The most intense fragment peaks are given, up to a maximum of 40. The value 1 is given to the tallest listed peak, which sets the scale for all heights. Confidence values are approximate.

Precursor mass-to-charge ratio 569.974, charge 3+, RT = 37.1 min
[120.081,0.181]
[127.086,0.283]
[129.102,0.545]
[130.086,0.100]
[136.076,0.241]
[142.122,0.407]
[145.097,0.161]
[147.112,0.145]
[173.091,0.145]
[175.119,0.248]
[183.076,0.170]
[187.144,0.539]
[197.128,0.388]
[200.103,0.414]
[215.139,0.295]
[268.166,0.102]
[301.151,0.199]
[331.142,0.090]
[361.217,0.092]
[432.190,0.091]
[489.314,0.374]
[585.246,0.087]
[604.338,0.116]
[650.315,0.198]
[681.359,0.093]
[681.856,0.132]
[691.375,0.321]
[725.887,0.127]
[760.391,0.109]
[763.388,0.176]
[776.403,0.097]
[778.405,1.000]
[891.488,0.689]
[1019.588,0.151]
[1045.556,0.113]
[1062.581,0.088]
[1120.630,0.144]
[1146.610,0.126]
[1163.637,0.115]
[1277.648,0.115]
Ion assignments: y7 = 778.405, y8 = 891.488, y1-18 = 129.102, a2 = 187.144, internal AQ = 200.103, b2-18 = 197.128, y4 = 489.314, y6 = 691.375, b2 = 215.139, internal TAQ = 301.151, internal TA-28 = 145.097, internal TA = 173.091, y1 = 147.112, y10-17 = 1146.610, y5 = 604.338, y11-17 = 1277.648, y10 = 1163.637, y9-17 = 1045.556, y7-18 = 760.391, b3-18 = 268.166, y1-17 = 130.086, internal TAQM = 432.190, internal AQM = 331.142, y9 = 1062.581
First choice: ITAQMTK[Carbamyl]ISSDSVRK
Confidence: very likely
Modified residues: carbamylation on K7 | Chemical formula: C70H126N22O25S | Calculated mass: 1706.8985 Da | Share of listed intensity explained: 69% | Cleavages seen: 9 of 14 | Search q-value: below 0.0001 | Neutral mass: 1706.900 Da | Residues whose order the peaks leave open: I1-T2, A3-M5, S12-R14

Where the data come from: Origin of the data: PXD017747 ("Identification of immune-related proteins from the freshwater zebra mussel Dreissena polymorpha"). In terms of species, the sample is from Dreissena polymorpha. The sample was digested using trypsin. The data come from Q Exactive HF.